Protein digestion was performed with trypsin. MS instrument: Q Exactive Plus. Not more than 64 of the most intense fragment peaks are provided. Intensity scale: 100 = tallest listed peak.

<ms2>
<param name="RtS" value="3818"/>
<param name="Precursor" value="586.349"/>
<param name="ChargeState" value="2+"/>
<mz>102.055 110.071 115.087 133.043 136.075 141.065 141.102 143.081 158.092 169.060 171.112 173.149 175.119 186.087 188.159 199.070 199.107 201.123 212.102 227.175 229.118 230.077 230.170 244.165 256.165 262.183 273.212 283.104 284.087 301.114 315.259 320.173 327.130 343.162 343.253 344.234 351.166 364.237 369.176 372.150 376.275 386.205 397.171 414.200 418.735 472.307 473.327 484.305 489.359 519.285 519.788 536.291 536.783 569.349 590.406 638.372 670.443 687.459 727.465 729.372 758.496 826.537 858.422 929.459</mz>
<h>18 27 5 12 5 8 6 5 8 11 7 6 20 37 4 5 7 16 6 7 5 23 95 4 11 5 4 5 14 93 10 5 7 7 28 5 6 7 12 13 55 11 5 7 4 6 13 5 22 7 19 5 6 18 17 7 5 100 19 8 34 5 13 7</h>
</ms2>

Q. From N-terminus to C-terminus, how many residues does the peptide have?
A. 9 amino acid residues.

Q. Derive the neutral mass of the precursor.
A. 1170.683 Da, calculated as (m/z − 1.00728) × 2.

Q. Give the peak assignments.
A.
376.275  y1
489.359  y2
590.406  y3
687.459  y4
344.234  y4++
758.496  y5
186.087  b2
301.114  b3
414.200  b4
169.060  b2-NH3
283.104  b3-H2O
284.087  b3-NH3
397.171  b4-NH3
158.092  a2
386.205  a4
171.112  PT-CO internal
199.107  PT internal
201.123  DI-CO internal
229.118  DI internal
230.077  ND internal
343.162  NDI internal
230.170  cleaved tag

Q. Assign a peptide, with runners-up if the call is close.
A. ANDIAPTLK[TMT6plex]
Match confidence: 99%

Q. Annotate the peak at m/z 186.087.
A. The identity of the m/z 186.087 peak is b2: the first 2 residues (AN), charge 1+.

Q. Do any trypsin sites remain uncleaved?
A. Missed sites: 0.

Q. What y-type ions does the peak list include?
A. y1, y2, y3, y4 and y5.

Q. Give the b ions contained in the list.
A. b2, b3 and b4.